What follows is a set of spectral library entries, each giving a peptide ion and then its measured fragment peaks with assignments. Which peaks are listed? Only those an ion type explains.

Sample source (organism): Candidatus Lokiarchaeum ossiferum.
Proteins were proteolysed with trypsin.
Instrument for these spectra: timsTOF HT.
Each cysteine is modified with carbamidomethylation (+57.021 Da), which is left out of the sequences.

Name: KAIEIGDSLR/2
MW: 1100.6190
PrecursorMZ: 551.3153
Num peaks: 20
183.110 4 b(2)-NH3
313.230 4 b(3)
375.233 32 y(3)
413.243 3 int. IEIG
442.271 16 b(4)
527.356 9 a(5)
542.308 18 precursor-H2O^2+
542.805 31 precursor-NH3^2+
547.285 52 y(5)
555.353 20 b(5)
612.369 4 b(6)
660.366 66 y(6)
727.406 7 b(7)
771.396 4 y(7)-H2O
772.382 3 y(7)-NH3
789.407 100 y(7)
902.497 85 y(8)
927.522 3 b(9)
955.515 3 y(9)-H2O
973.532 77 y(9)
ID confidence: 0.99

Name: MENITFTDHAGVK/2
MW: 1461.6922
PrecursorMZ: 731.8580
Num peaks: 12
261.092 11 b(2)
375.130 78 b(3)
460.221 35 a(4)
488.219 11 b(4)
593.292 23 y(11)-NH3^2+
666.332 14 y(12)^2+
718.325 24 b(6)-H2O
722.855 14 precursor-H2O^2+
727.376 17 y(7)
874.437 21 y(8)
975.494 100 y(9)
1088.570 11 y(10)
ID confidence: 0.99